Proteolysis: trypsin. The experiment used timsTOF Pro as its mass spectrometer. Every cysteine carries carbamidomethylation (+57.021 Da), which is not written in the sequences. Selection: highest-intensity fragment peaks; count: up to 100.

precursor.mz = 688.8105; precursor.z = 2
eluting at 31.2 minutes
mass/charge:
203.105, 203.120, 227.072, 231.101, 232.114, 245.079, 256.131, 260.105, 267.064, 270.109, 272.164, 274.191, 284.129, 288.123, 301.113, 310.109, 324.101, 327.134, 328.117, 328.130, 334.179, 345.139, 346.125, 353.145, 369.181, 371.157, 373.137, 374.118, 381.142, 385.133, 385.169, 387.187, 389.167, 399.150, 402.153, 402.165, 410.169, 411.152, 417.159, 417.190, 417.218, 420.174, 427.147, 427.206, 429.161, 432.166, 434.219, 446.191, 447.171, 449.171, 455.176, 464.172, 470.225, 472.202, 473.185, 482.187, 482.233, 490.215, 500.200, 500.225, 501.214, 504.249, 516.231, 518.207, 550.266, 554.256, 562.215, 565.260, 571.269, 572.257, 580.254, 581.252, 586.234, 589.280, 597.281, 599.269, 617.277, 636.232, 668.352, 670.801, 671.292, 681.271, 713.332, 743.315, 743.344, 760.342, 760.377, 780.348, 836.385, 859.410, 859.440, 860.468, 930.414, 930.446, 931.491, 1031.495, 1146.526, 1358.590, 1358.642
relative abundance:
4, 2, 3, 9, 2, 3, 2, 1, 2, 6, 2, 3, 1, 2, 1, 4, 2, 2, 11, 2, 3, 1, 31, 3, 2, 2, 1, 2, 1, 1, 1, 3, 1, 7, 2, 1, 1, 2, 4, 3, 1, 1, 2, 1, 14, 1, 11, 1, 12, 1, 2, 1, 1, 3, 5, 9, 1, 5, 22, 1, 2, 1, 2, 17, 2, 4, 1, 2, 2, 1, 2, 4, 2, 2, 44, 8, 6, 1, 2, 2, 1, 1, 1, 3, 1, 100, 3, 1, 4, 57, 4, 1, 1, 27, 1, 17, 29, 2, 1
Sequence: TEDTAVYYCVR, probability 99%
Molecular formula: C59H89N15O21S | Calculated monoisotopic mass: 1375.6078 Da | Precursor mass error: -1.0 ppm | Explained intensity: 76% | Residues whose order the peaks leave open: T1-E2, V10-R11
Fragment ions: 203.105 [a2], 231.101 [b2], 245.079 [int ED], 260.105 [int CV], 274.191 [y2], 324.101 [int YC], 327.134 [int YY], 328.117 [b3-H2O], 346.125 [b3], 387.187 [int DTAV], 417.159 [int EDTA], 417.190 [y3-NH3], 429.161 [b4-H2O], 434.219 [y3], 447.171 [b4], 490.215 [a5], 500.200 [b5-H2O], 518.207 [b5], 565.260 [y9-NH3(2+)], 580.254 [y4-NH3], 586.234 [int VYYC], 589.280 [a6], 597.281 [y4], 599.269 [b6-H2O], 617.277 [b6], 743.315 [y5-NH3], 760.342 [y5], 780.348 [b7], 859.410 [y6], 930.446 [y7], 1031.495 [y8], 1146.526 [y9]